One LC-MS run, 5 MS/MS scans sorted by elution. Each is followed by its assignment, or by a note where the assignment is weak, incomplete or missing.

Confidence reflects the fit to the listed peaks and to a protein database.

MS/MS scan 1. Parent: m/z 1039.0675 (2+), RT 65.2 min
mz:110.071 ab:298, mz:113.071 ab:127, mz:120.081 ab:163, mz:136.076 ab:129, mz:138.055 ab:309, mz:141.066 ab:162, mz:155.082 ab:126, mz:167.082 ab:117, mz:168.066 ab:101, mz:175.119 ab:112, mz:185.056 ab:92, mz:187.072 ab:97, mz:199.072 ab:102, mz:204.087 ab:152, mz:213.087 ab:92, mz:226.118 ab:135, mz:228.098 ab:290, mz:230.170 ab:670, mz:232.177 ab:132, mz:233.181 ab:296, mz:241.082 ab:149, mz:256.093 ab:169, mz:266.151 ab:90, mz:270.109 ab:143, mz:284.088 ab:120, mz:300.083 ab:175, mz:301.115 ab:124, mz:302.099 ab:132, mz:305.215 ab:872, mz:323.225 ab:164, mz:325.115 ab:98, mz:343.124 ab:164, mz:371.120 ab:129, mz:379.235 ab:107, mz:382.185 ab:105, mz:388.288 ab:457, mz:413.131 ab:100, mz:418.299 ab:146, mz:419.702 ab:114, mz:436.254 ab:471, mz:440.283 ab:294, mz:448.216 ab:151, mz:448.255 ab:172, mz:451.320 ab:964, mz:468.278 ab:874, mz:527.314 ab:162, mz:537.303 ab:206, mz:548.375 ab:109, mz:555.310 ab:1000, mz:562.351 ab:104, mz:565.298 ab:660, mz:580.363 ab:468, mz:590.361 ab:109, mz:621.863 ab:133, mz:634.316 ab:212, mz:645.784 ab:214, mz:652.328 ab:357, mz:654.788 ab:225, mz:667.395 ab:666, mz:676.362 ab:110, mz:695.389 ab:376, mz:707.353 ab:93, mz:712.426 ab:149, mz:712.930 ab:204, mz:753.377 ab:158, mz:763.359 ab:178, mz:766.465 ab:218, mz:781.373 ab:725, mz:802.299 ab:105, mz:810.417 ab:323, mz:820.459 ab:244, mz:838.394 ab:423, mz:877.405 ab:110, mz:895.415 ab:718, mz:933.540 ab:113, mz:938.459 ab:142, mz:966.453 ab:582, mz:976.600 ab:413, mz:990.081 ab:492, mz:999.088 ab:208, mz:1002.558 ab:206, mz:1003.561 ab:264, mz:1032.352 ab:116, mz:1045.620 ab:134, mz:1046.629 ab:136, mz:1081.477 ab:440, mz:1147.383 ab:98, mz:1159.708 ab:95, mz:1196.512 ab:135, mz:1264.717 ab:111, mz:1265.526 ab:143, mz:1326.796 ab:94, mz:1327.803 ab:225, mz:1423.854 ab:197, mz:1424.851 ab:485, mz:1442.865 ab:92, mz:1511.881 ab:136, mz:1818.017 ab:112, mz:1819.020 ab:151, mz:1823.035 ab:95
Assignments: imm. Y 136.076 | int(PPA) 266.151 | tag ion 305.215 | int(PPAI) 379.235 | a1 440.283 | y1 451.320 | b1 468.278 | a2 527.314 | b2-H2O 537.303 | b2 555.310 | y2-H2O 562.351 | y2 580.363 | y3 667.395 | y11-H3PO4^2 712.426 | y11-H3PO4^2 iso1 712.930 | y4 766.465 | b5 820.459 | b6 933.540 | y6 976.600 | b7-H3PO4 1002.558 | b7-H3PO4 iso1 1003.561 | y7-H3PO4 1045.620 | y7-H3PO4 iso1 1046.629 | y10-H3PO4 1326.796 | y10-H3PO4 iso1 1327.803 | y11-H3PO4 1423.854 | y11-H3PO4 iso1 1424.851
Assignment: [+304.2071]-YSPPAIS[+79.9663]PLVSEK[+304.2071] at M+1
Confidence: 99%

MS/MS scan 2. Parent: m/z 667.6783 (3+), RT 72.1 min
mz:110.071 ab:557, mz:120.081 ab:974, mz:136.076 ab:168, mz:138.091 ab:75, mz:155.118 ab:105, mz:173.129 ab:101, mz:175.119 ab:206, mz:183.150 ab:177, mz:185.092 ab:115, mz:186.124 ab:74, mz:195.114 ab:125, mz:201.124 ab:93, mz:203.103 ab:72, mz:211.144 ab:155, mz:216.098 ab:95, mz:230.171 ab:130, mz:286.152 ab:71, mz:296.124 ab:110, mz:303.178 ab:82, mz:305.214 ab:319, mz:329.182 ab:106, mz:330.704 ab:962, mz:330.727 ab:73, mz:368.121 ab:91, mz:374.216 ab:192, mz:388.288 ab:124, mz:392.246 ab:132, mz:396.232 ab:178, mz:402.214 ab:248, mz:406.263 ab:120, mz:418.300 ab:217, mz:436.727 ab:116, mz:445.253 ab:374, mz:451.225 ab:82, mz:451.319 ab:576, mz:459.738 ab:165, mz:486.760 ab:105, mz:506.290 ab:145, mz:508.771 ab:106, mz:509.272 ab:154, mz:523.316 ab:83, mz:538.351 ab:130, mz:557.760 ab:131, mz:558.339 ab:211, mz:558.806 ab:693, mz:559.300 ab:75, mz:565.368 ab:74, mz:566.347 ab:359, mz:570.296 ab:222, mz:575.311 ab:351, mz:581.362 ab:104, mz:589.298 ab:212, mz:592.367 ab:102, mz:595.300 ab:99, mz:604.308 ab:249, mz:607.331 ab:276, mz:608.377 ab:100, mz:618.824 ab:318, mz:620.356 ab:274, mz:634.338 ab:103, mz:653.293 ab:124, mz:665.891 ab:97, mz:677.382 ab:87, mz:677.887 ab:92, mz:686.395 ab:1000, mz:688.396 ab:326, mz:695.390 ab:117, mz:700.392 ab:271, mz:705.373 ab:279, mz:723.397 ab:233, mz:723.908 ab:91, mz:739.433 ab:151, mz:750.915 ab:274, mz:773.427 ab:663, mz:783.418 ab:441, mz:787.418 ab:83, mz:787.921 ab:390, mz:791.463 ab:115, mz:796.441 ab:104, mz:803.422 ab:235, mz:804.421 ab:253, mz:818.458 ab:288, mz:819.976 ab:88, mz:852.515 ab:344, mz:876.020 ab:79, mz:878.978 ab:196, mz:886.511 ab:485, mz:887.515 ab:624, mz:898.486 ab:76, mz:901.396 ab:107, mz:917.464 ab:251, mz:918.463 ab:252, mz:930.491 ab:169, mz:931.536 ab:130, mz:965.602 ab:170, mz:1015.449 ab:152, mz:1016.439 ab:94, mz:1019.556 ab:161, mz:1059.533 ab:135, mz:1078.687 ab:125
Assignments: y1 175.119 | y2-NH3 286.152 | y2 303.178 | tag ion 305.214 | int(LSQ) 329.182 | y3 374.216 | b1 392.246 | y4 445.253 | b3 506.290 | y5 558.339 | b4-H3PO4 575.311 | y6 686.395 | b5-H3PO4 688.396 | y7 773.427 | b6-H3PO4 803.422 | b6-H3PO4 iso1 804.421 | y8 886.511 | y8 iso1 887.515 | b6 901.396 | b7-H3PO4 917.464 | b7-H3PO4 iso1 918.463 | b7 1015.449
Assignment: [+304.2071]-SGGS[+79.9663]IDNVLSQIAAQR at M+1
Confidence: 99%

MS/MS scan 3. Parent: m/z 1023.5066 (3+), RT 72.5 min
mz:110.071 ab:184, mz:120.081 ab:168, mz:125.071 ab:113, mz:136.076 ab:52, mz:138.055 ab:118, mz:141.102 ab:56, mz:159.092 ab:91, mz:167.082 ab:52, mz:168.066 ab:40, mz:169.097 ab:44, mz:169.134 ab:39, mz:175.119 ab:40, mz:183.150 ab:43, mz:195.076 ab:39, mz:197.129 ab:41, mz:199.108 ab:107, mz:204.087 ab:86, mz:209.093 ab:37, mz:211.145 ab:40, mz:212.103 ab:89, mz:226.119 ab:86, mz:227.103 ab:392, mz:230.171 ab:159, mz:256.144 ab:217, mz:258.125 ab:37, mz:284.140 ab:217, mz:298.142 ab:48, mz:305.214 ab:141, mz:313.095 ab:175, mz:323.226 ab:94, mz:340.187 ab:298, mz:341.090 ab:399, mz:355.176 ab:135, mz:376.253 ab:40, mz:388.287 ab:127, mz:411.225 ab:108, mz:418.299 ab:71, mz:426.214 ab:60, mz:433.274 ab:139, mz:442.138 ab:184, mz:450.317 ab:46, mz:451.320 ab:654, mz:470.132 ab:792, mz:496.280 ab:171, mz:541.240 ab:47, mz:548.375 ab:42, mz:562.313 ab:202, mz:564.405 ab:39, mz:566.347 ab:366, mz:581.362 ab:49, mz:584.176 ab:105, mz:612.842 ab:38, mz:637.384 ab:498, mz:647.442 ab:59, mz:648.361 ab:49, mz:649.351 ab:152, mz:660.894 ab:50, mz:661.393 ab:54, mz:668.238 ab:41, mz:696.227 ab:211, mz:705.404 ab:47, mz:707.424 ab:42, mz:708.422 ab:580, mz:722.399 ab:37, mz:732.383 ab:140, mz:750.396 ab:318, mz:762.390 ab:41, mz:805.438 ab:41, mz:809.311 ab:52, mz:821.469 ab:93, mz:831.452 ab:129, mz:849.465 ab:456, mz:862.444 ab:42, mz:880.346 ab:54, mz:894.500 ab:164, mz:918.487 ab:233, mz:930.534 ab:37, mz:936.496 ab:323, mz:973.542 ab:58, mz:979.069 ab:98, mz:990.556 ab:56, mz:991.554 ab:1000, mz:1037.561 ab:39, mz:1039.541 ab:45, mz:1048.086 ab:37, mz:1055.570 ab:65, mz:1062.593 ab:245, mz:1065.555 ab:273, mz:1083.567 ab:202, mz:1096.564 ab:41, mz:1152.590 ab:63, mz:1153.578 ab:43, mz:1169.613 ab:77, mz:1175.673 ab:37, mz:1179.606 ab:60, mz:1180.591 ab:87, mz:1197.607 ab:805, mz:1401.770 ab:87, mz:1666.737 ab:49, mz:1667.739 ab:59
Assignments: imm. F 120.081 | imm. Y 136.076 | int(AP-CO) 141.102 | imm. W 159.092 | int(AP) 169.097 | int(EP-CO) 199.108 | int(EP-H2O) 209.093 | int(NP) 212.103 | int(EP) 227.103 | int(PW-CO) 256.144 | int(WA) 258.125 | int(PW) 284.140 | tag ion 305.214 | int(PY[+79.9663]-CO) 313.095 | int(PEL) 340.187 | int(PY[+79.9663]) 341.090 | int(APW) 355.176 | int(PELA) 411.225 | int(APWA) 426.214 | b1 433.274 | y1 451.320 | int(PY[+79.9663]E) 470.132 | y6^2 496.280 | int(PWAAD) 541.240 | b2 562.313 | y2 566.347 | int(NPY[+79.9663]E) 584.176 | y3 637.384 | b3 649.351 | int(PY[+79.9663]EPE) 696.227 | y4 708.422 | a4 722.399 | b4-H2O 732.383 | b4 750.396 | int(PY[+79.9663]EPEL) 809.311 | a5 821.469 | b5-H2O 831.452 | b5 849.465 | y5 894.500 | b6-H2O 918.487 | b6 936.496 | y6-H2O 973.542 | y6 991.554 | a7 1055.570 | y7 1062.593 | b7-H2O 1065.555 | b7 1083.567 | a8 1169.613 | y8 1175.673 | b8-H2O 1179.606 | b8-NH3 1180.591 | b8 1197.607 | y10 1401.770 | b11 1666.737 | b11 iso1 1667.739
Assignment: [+304.2071]-QESTVSFNPY[+79.9663]EPELAPWAADK[+304.2071] at M+1
Confidence: 99%

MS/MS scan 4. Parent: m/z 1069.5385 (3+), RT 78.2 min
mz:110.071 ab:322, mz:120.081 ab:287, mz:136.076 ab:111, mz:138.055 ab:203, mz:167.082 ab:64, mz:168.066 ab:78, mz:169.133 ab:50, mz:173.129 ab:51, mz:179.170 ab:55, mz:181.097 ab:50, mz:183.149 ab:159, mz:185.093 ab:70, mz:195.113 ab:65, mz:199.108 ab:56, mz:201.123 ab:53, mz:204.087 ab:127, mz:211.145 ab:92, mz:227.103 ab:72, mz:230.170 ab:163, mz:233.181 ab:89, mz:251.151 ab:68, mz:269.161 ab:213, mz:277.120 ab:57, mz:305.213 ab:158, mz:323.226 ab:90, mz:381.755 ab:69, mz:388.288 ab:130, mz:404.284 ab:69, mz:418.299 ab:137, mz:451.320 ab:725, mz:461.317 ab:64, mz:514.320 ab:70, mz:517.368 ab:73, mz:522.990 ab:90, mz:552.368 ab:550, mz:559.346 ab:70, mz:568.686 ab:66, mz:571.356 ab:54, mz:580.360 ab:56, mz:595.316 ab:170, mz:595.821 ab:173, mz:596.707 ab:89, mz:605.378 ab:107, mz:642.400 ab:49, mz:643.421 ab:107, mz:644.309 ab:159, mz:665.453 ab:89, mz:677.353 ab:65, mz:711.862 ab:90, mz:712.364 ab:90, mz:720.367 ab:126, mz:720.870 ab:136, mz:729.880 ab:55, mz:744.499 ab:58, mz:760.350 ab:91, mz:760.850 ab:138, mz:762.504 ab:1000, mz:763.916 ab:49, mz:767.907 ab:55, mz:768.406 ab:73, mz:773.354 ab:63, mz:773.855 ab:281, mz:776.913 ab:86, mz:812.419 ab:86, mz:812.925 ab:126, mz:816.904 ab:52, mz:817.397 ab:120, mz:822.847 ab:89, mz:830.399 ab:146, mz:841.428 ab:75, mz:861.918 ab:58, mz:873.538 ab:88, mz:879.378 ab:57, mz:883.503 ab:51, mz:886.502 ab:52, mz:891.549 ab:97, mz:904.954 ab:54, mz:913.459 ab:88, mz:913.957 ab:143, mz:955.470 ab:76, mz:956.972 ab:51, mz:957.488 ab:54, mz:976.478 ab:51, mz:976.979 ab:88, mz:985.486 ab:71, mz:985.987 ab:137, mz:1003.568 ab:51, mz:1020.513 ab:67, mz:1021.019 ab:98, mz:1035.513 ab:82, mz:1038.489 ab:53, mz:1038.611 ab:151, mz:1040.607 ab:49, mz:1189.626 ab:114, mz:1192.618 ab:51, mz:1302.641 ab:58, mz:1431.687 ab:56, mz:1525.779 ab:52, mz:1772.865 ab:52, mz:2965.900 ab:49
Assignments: imm. F 120.081 | imm. Y 136.076 | int(IS-CO) 173.129 | int(PL-CO) 183.149 | int(EP-CO) 199.108 | int(IS) 201.123 | int(PL) 211.145 | int(EP) 227.103 | int(FE) 277.120 | tag ion 305.213 | y4^2 381.755 | y1 451.320 | b1 461.317 | y2 552.368 | b8-H3PO4^2 595.316 | b8-H3PO4^2 iso1 595.821 | b3-H2O 643.421 | b8^2 644.309 | y3 665.453 | b10-H3PO4^2 720.367 | b10-H3PO4^2 iso1 720.870 | y4-H2O 744.499 | b10-H2O^2 760.350 | b10-H2O^2 iso1 760.850 | y4 762.504 | b11-H3PO4^2 776.913 | y5-H2O 873.538 | y5 891.549 | b14-H3PO4^2 913.459 | b14-H3PO4^2 iso1 913.957 | b15-H3PO4^2 956.972 | b16-H3PO4^2 985.486 | b16-H3PO4^2 iso1 985.987 | y6 1038.611 | b8-H3PO4 1189.626
Assignment: [+304.2071]-RISAC[+57.0215]LS[+79.9663]DYSLASDSGVFEPLTK[+304.2071] at M+2
Confidence: 75%
Lower-ranked matches: [+304.2071]-RIS[+79.9663]AC[+57.0215]LSDYSLASDSGVFEPLTK[+304.2071] at M+2 (confidence 15%)
Localization is not certain.

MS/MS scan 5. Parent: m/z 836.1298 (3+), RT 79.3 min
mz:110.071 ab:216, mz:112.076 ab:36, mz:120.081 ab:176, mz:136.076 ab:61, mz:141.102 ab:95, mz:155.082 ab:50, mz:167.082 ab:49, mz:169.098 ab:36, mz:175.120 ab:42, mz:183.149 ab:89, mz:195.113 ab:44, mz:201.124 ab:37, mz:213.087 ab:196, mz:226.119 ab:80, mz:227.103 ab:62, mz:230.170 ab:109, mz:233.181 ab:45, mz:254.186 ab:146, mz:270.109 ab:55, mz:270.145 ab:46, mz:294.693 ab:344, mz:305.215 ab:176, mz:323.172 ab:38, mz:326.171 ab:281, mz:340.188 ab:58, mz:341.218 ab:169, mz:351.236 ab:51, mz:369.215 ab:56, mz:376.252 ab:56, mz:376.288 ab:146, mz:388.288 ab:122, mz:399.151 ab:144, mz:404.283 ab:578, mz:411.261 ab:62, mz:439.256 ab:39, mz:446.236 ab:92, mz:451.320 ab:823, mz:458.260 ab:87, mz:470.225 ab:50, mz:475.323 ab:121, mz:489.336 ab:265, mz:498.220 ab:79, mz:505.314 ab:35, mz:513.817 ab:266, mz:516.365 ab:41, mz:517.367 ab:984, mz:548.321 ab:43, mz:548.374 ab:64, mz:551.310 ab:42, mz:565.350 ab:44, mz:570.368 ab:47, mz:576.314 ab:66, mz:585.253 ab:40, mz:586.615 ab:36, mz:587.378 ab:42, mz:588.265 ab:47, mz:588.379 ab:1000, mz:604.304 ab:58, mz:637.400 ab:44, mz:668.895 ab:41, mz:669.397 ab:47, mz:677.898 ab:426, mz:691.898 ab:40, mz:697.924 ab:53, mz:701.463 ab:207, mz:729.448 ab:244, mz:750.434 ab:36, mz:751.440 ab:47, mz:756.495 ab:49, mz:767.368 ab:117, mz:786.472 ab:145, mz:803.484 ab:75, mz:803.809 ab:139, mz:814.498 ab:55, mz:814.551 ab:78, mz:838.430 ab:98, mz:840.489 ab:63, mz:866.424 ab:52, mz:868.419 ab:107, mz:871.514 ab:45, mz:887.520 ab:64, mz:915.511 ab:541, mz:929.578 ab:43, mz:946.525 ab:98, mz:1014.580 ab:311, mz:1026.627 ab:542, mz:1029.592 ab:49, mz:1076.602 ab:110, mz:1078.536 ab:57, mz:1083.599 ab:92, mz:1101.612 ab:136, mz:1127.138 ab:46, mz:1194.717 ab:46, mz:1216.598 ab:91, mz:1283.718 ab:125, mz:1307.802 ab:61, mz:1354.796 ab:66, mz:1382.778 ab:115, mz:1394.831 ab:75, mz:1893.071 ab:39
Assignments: imm. H 110.071 | int(LS) 201.124 | int(PN[+0.9840]) 213.087 | int(PN[+0.9840]G) 270.109 | y2^2 294.693 | tag ion 305.215 | int(LPN[+0.9840]) 326.171 | y3^2 351.236 | a1 376.288 | int(PN[+0.9840]GE) 399.151 | b1 404.283 | int(PDLI) 439.256 | y1 451.320 | int(PN[+0.9840]GEV) 498.220 | y6^2 513.817 | b2 517.367 | y2-H2O 570.368 | int(PDLIH) 576.314 | y2 588.379 | y10-H3PO4^2 697.924 | y3 701.463 | b4 729.448 | b5 786.472 | y4 814.551 | y13-H3PO4^2 840.489 | a6 887.520 | b6 915.511 | y5 929.578 | y15-H3PO4^2 946.525 | b7 1014.580 | y6 1026.627 | b8-H3PO4 1083.599 | y8-H2O 1194.717 | b10-H3PO4 1283.718 | y9-H2O 1307.802 | b11-H3PO4 1382.778 | y10-H3PO4 1394.831
Assignment: [+304.2071]-VLPN[+0.9840]GEVS[+79.9663]LSVPDLIHK[+304.2071]
Confidence: 90%

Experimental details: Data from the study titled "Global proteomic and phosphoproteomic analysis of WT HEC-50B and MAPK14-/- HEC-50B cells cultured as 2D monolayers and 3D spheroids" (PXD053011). The sample under study is from Homo sapiens. The study asks how 3D spheroid culture, which mimics malignant peritoneal effusion, changes the proteome and phosphoproteome of high grade endometrial carcinoma cells, and whether the kinase MAPK14 (p38a) is needed for these changes. Wild type and MAPK14 knockout HEC-50B cells were grown as 2D monolayers or 3D spheroids for 12 days in biological triplicate, then TMTpro 16plex labelled and pooled. These runs are the phosphopeptide-enriched fractions of the pooled plex. CSK lysis, reduction/alkylation, LysC/trypsin digestion, TMTpro 16plex labelling, pooling, high pH reversed-phase fractionation, Fe-NTA phosphopeptide enrichment; nanoLC on Aurora C18, 100 min gradient, Orbitrap Exploris 480 turboTMTpro, HCD. The sample: strain: HEC-50B; material: cells; time: 12 days culture; extract: phosphopeptides (Fe-NTA enrichment); mixed conditions: wild type and MAPK14 knockout, 2D monolayer and 3D spheroid; fraction: 3. Protein cleavage by trypsin. Acquisition details: instrument Orbitrap Exploris 480, fragmentation HCD.